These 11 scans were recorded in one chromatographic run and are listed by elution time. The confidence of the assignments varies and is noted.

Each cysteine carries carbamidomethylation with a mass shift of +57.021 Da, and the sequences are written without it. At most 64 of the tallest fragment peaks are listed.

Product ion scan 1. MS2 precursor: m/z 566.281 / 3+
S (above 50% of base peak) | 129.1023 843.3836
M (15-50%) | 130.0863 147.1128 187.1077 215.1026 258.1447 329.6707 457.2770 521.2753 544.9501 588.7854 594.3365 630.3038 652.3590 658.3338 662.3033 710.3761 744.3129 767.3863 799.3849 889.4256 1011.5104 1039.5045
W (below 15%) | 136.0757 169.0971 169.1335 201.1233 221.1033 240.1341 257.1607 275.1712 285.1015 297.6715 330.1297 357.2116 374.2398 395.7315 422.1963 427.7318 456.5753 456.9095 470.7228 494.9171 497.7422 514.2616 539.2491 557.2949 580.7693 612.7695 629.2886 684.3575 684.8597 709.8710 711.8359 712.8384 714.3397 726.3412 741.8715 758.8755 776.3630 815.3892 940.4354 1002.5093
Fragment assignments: y1-H2O at 129.1023 | y1-NH3 at 130.0863 | y1 at 147.1128 | a2 at 187.1077 | b2 at 215.1026 | y2-H2O at 257.1607 | y2-NH3 at 258.1447 | y2 at 275.1712 | int. HM[Oxidation] at 285.1015 | y5-CH4SO(2+) at 297.6715 | y5(2+) at 329.6707 | b3 at 330.1297 | y3-NH3 at 357.2116 | y3 at 374.2398 | y7-CH4SO(2+) at 395.7315 | b7(2+) at 422.1963 | y7(2+) at 427.7318 | y11(3+) at 456.5753 | y11(3+) iso1 at 456.9095 | y4-CH4SO at 457.2770 | b8(2+) at 470.7228 | y12(3+) at 494.9171 | int. VREE at 514.2616 | y4 at 521.2753 | p-CH4SO(3+) at 544.9501 | b10(2+) at 588.7854 | y5-CH4SO at 594.3365 | y11-CH4SO(2+) at 652.3590 | y5 at 658.3338 | b11(2+) at 662.3033 | y11(2+) at 684.3575 | y11(2+) iso1 at 684.8597 | y12-CH4SO(2+) at 709.8710 | y12-CH4SO(2+) iso1 at 710.3761 | b12(2+) at 711.8359 | b6 at 714.3397 | y12(2+) at 741.8715 | y13-CH4SO(2+) at 767.3863 | y13(2+) at 799.3849 | a7 at 815.3892 | b7 at 843.3836 | b8 at 940.4354 | a9 at 1011.5104 | b9 at 1039.5045
Ranking:
1) VDDVREEPVHM[Oxidation]VQK: very strong, 99%

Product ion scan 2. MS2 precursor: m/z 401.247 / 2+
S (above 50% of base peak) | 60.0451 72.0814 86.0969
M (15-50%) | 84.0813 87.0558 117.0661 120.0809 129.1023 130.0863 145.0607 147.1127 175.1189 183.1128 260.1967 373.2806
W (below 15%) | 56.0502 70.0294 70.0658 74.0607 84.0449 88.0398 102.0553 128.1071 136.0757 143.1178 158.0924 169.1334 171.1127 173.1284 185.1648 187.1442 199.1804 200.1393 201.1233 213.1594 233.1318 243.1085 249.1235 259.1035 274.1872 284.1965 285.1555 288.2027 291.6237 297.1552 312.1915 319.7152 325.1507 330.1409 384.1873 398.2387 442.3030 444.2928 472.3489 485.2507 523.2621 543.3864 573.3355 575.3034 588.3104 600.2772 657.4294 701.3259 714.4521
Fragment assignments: a1 at 60.0451 | immonium V at 72.0814 | immonium K-NH3 at 84.0813 | immonium L/I at 86.0969 | immonium N at 87.0558 | a2 at 117.0661 | y1-H2O at 129.1023 | y1-NH3 at 130.0863 | int. AV-CO at 143.1178 | b2 at 145.0607 | y1 at 147.1127 | int. AV at 171.1127 | int. VL-CO at 185.1648 | int. VL at 213.1594 | int. GNA at 243.1085 | b3 at 259.1035 | y2 at 260.1967 | int. AVL at 284.1965 | int. NAV at 285.1555 | b4 at 330.1409 | y3 at 373.2806 | int. NAVL at 398.2387 | y4 at 472.3489 | y5 at 543.3864 | y6 at 657.4294 | y7 at 714.4521
Ranking:
1) SGNAVLLK: very strong, 99%

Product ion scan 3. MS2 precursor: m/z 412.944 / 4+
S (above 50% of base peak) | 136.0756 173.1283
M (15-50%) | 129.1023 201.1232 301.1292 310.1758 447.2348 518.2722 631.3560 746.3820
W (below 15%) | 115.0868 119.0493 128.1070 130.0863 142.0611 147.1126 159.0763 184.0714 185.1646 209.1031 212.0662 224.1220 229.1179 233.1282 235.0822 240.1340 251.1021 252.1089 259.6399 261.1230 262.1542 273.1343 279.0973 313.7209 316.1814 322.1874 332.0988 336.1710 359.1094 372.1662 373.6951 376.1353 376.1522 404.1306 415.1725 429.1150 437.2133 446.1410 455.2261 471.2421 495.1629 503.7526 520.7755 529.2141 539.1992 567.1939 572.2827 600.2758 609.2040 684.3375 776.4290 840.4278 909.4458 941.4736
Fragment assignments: y1-H2O at 129.1023 | y1-NH3 at 130.0863 | immonium Y at 136.0756 | y1 at 147.1126 | int. DL-CO at 201.1232 | int. AH at 209.1031 | b2-NH3 at 212.0662 | y3(2+) at 224.1220 | int. DL at 229.1179 | int. YP-CO at 233.1282 | int. YD-CO at 251.1021 | int. NH at 252.1089 | y4(2+) at 259.6399 | int. YP at 261.1230 | int. HY-CO at 273.1343 | int. YD at 279.0973 | int. HY at 301.1292 | y2 at 310.1758 | y5(2+) at 316.1814 | int. LAH at 322.1874 | y8(3+) at 336.1710 | int. AHY at 372.1662 | y6(2+) at 373.6951 | int. PYD at 376.1522 | int. NHY at 415.1725 | int. DLAH at 437.2133 | y3 at 447.2348 | y7(2+) at 455.2261 | y8(2+) at 503.7526 | y4 at 518.2722 | int. NNHY at 529.2141 | y5 at 631.3560 | y6 at 746.3820 | y7 at 909.4458
Ranking:
1) NNNHYPYDLAHYK: very strong, 99%

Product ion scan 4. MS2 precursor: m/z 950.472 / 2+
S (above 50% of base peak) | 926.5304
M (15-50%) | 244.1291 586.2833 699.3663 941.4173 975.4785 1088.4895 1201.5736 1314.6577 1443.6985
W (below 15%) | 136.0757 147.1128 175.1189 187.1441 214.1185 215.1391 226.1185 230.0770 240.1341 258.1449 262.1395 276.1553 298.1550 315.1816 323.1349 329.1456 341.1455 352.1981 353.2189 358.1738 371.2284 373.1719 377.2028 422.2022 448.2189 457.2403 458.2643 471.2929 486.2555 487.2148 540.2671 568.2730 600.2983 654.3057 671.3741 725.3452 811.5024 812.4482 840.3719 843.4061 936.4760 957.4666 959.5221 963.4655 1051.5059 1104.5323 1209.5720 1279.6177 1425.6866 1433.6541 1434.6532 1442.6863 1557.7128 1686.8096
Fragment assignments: immonium Y at 136.0757 | y1 at 175.1189 | a2 at 187.1441 | b2 at 215.1391 | b4 at 458.2643 | y13(2+) at 843.4061 | y7 at 936.4760 | y8 at 1051.5059 | y10 at 1279.6177 | y11 at 1442.6863 | y12 at 1557.7128
Ranking:
1) TIKDYDIDEKEFLDR: strong, 90%

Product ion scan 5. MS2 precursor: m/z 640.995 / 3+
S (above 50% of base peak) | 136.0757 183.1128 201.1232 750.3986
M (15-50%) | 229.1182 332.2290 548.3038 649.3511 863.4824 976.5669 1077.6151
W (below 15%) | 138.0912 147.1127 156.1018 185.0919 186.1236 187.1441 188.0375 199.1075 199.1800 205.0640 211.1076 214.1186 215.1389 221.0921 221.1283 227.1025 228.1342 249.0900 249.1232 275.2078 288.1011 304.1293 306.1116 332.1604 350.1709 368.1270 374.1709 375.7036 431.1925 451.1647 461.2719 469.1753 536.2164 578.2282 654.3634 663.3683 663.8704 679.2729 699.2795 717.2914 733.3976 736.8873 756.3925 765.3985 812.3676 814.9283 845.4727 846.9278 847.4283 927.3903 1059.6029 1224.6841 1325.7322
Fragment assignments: immonium Y at 136.0757 | y1 at 147.1127 | int. GK at 186.1236 | int. TL-CO at 187.1441 | a2 at 201.1232 | int. GM[Oxidation] at 205.0640 | b2-H2O at 211.1076 | int. TL at 215.1389 | int. YG at 221.0921 | int. TF-CO at 221.1283 | b2 at 229.1182 | int. M[Oxidation]T at 249.0900 | int. TF at 249.1232 | y2 at 275.2078 | int. GM[Oxidation]T-H2O at 288.1011 | int. GM[Oxidation]T at 306.1116 | int. TFT-H2O at 332.1604 | y3 at 332.2290 | int. TFT at 350.1709 | int. YGM[Oxidation] at 368.1270 | b3-H2O at 374.1709 | y7(2+) at 375.7036 | b4-H2O at 431.1925 | y4 at 461.2719 | int. YGM[Oxidation]T at 469.1753 | y5 at 548.3038 | b5-H2O at 578.2282 | y6 at 649.3511 | y12-H2O(2+) at 654.3634 | y12(2+) at 663.3683 | y12(2+) iso1 at 663.8704 | b6-H2O at 679.2729 | y14-CH4SO(2+) at 733.3976 | y13(2+) at 736.8873 | y7 at 750.3986 | y14-H2O(2+) at 756.3925 | y14(2+) at 765.3985 | y15-CH4SO(2+) at 814.9283 | y8-H2O at 845.4727 | y15(2+) at 846.9278 | y15(2+) iso1 at 847.4283 | y8 at 863.4824 | b8-H2O at 927.3903 | y9 at 976.5669 | y10-H2O at 1059.6029 | y10 at 1077.6151 | y11 at 1224.6841 | y12 at 1325.7322
Ranking:
1) EVYGM[Oxidation]TFTLLTTSEGKK: very strong, 99%

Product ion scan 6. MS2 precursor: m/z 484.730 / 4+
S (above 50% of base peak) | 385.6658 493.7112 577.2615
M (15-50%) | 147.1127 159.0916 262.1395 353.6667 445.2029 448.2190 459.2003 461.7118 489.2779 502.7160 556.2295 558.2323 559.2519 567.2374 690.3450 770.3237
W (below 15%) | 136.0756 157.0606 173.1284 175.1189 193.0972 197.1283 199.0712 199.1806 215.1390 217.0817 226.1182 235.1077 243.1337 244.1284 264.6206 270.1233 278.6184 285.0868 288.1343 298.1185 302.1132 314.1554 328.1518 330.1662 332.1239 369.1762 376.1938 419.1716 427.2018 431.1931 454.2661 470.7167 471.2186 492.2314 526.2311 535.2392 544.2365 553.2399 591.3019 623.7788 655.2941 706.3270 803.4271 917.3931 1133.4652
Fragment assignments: y1 at 175.1189 | y5 at 690.3450 | y6 at 803.4271 | b9 at 1133.4652
Ranking:
1) EQLEEM[Oxidation]LDELTERER: weak, 60%

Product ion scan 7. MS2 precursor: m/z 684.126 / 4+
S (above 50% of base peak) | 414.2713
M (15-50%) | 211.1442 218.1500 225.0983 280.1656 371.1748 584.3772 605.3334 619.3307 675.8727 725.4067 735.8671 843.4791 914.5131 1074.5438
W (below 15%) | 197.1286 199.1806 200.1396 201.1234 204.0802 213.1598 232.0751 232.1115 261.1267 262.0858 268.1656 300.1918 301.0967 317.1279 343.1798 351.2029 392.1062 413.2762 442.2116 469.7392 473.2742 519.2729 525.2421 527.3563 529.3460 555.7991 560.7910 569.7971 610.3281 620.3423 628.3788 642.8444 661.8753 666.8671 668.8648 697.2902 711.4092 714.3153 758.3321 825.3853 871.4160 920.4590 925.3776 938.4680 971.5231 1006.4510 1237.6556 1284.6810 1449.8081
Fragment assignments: int. VP at 197.1286 | y2-H2O at 200.1396 | y2-NH3 at 201.1234 | int. CA-CO at 204.0802 | int. PL at 211.1442 | int. LV at 213.1598 | y2 at 218.1500 | b2 at 225.0983 | int. CA at 232.0751 | int. GIP at 268.1656 | y3-NH3 at 300.1918 | int. CVG at 317.1279 | int. PLC at 371.1748 | int. CAC at 392.1062 | int. ISLV at 413.2762 | y4 at 414.2713 | int. PLCA at 442.2116 | b10(2+) at 469.7392 | b6 at 525.2421 | y5 at 527.3563 | b12-H2O(2+) at 560.7910 | b12(2+) at 569.7971 | y6 at 584.3772 | b13-H2O(2+) at 610.3281 | b13(2+) at 619.3307 | y12(2+) at 642.8444 | b14-H2O(2+) at 666.8671 | b14(2+) at 675.8727 | b8 at 697.2902 | b15(2+) at 725.4067 | b9 at 825.3853 | y8 at 843.4791 | y9 at 914.5131 | b10-H2O at 920.4590 | b10 at 938.4680 | y10 at 1074.5438 | b13 at 1237.6556 | y12 at 1284.6810 | b15 at 1449.8081
Ranking:
1) HSSGGVGDKISLVIVPLCACVGIPVAK: very strong, 99%

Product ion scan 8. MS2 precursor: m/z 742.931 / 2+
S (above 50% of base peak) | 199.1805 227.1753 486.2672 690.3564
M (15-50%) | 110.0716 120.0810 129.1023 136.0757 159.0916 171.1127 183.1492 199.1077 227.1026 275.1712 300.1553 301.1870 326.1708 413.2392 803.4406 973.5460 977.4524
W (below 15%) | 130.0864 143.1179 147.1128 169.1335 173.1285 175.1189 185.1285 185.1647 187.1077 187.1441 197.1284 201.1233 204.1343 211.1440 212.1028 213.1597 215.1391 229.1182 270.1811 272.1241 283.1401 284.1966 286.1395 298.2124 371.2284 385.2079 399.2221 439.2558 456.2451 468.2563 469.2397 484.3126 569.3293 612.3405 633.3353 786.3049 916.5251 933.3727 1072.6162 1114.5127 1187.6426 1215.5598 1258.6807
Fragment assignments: immonium F at 120.0810 | y1-H2O at 129.1023 | y1-NH3 at 130.0864 | int. GL-CO at 143.1179 | y1 at 147.1128 | int. GL at 171.1127 | int. IA at 185.1285 | y2-NH3 at 187.1077 | a2 at 199.1805 | y2 at 204.1343 | int. PN at 212.1028 | b2 at 227.1753 | int. VGL at 270.1811 | int. DVG at 272.1241 | y3 at 275.1712 | int. PNA at 283.1401 | int. GLI at 284.1966 | int. ADV at 286.1395 | b3 at 298.2124 | int. IAD at 300.1553 | int. DVGL at 385.2079 | int. IADV at 399.2221 | b4 at 413.2392 | y5-NH3 at 469.2397 | y5 at 486.2672 | b6 at 569.3293 | y6 at 633.3353 | y7 at 690.3564 | y8 at 803.4406 | y9 at 916.5251 | y10 at 973.5460 | y11 at 1072.6162 | y12 at 1187.6426 | y13 at 1258.6807
Ranking:
1) LIADVGLIGFPNAGK: very strong, 99%

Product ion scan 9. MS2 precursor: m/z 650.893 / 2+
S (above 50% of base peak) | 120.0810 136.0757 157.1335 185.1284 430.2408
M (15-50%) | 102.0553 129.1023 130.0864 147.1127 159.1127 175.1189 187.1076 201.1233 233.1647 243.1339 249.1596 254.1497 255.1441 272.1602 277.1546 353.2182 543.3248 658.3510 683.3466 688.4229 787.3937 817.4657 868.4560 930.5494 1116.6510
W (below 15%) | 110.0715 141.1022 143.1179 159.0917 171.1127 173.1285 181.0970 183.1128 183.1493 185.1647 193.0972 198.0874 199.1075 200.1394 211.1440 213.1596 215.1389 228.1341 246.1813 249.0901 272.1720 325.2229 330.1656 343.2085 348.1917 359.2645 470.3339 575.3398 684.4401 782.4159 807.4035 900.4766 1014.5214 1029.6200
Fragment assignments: immonium E at 102.0553 | y1-H2O at 129.1023 | y1-NH3 at 130.0864 | y1 at 147.1127 | a2 at 157.1335 | b2 at 185.1284 | y2 at 246.1813 | b3-H2O at 254.1497 | b3 at 272.1602 | int. ELS at 330.1656 | b4-H2O at 353.2182 | y3 at 359.2645 | y5 at 575.3398 | y6 at 688.4229 | y7 at 817.4657 | y8 at 930.5494 | y9 at 1029.6200 | y10 at 1116.6510
Ranking:
1) ALSVLELSELVK: very strong, 98%

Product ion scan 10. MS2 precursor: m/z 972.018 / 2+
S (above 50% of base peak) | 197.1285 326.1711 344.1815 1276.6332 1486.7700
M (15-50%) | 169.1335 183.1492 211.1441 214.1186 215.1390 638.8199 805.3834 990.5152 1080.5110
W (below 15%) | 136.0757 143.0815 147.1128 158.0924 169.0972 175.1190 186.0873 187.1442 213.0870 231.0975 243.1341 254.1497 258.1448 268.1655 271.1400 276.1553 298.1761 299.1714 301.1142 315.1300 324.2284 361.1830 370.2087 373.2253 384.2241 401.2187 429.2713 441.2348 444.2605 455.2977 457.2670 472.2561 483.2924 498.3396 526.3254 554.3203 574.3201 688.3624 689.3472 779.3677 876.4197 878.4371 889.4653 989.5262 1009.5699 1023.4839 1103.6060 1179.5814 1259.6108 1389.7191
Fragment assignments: y1-NH3 at 158.0924 | int. AP at 169.0972 | y1 at 175.1190 | int. IP-CO at 183.1492 | a2 at 187.1442 | b2-H2O at 197.1285 | int. IP at 211.1441 | int. TE-H2O at 213.0870 | b2 at 215.1390 | int. TE at 231.0975 | int. EI at 243.1341 | int. PVG at 254.1497 | int. IPI at 324.2284 | b3-H2O at 326.1711 | b3 at 344.1815 | y3 at 361.1830 | int. PVGF at 401.2187 | a4 at 429.2713 | int. TEIP at 441.2348 | b4 at 457.2670 | int. PVGFA at 472.2561 | a5 at 526.3254 | b5 at 554.3203 | y12(2+) at 638.8199 | y7 at 805.3834 | y8 at 876.4197 | y9 at 1023.4839 | y10 at 1080.5110 | y11 at 1179.5814 | y12-NH3 at 1259.6108 | y12 at 1276.6332 | y13 at 1389.7191 | y14 at 1486.7700
Ranking:
1) ITEIPIPVGFAPAFEGER: very strong, 99%

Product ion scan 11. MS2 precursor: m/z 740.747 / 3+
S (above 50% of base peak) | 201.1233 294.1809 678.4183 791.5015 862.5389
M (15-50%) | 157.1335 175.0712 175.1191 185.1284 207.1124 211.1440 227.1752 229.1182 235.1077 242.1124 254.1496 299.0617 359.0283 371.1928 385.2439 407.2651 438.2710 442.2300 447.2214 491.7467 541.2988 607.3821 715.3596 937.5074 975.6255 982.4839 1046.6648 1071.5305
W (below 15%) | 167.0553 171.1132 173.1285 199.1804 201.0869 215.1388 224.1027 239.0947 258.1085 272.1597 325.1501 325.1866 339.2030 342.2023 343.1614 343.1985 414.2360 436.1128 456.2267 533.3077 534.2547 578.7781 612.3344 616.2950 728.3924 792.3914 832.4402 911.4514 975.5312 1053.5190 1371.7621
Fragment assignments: b2 at 175.0712 | int. SPG-H2O at 224.1027 | int. SPG at 242.1124 | int. IAS-H2O at 254.1496 | int. IAS at 272.1597 | y2 at 294.1809 | int. PGST at 343.1614 | int. SAAL at 343.1985 | int. IASI at 385.2439 | y3 at 407.2651 | int. PGSTV at 442.2300 | int. PGSTVV at 541.2988 | y5 at 607.3821 | b7 at 616.2950 | y6 at 678.4183 | b8 at 715.3596 | y7 at 791.5015 | y8 at 862.5389 | y9 at 975.6255 | y10 at 1046.6648
Ranking:
1) SSPGSTVVAETSAALAIASIIFK: very strong, 99%

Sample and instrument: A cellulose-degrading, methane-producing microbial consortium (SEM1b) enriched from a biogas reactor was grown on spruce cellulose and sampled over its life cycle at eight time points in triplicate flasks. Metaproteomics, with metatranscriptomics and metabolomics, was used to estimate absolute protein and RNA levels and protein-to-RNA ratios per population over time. Experimental condition: organism: SEM1b microbial consortium (Ruminiclostridium thermocellum, Coprothermobacter proteolyticus, Methanothermobacter thermautotrophicus and others); material: cells from culture; medium: spruce cellulose medium; time: 23 h. Enzyme used for proteolysis: trypsin. MS instrument: Q Exactive | fragmentation: HCD.